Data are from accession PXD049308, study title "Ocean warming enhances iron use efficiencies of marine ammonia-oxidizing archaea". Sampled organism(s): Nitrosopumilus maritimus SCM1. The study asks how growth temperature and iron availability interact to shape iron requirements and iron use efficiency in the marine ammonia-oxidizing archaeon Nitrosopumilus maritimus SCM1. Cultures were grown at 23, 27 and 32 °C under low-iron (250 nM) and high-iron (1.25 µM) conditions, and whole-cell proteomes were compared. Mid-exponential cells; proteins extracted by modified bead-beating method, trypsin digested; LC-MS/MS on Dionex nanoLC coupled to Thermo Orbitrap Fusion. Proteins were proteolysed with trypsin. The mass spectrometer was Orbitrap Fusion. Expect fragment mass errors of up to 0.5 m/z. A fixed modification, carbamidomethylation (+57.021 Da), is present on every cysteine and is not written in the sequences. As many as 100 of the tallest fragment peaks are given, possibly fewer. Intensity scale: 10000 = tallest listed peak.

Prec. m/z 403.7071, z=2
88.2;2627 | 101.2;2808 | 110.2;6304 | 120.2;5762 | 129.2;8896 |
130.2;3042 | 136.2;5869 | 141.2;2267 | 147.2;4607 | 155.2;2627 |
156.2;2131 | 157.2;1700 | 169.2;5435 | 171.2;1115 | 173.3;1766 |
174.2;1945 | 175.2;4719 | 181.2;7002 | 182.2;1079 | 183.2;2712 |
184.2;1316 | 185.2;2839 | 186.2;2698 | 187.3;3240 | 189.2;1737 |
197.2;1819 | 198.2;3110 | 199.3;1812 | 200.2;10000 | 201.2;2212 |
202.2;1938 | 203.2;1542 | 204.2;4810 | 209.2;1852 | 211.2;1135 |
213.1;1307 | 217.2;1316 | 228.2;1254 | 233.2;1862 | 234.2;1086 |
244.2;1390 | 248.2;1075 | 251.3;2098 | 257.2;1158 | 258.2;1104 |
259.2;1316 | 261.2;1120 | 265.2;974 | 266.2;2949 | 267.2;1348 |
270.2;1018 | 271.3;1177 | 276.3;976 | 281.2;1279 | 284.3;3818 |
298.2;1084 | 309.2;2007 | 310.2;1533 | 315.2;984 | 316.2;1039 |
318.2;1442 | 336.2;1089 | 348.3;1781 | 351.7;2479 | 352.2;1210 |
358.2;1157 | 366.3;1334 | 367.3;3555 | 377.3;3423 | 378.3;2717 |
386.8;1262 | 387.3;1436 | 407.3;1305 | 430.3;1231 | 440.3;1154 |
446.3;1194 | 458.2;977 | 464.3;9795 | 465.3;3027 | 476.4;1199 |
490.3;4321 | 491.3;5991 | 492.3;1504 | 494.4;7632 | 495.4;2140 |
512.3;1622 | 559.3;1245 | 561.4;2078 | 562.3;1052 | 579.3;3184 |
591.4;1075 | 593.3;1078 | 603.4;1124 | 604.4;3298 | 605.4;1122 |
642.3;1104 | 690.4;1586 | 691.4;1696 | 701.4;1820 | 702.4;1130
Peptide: NIDPYGK
Est. probability: 99%
Lower-ranked matches: none
Modifications: none | Monoisotopic mass: 805.3970 Da | Precursor mass error: +3.3 ppm | Bond coverage: 5 of 6 | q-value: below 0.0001 | Species: Nitrosopumilus maritimus | Residues the ladder does not order: N1-I2
Ions assigned:
147.2,y1
204.2,y2
367.3,y3
464.3,y4
579.3,y5
228.2,b2
440.3,b4
603.4,b5
129.2,y1-H2O
211.2,b2-NH3
642.3,b6-H2O
200.2,a2
315.2,a3
136.2,Imm-Y
465.3,y4 isotope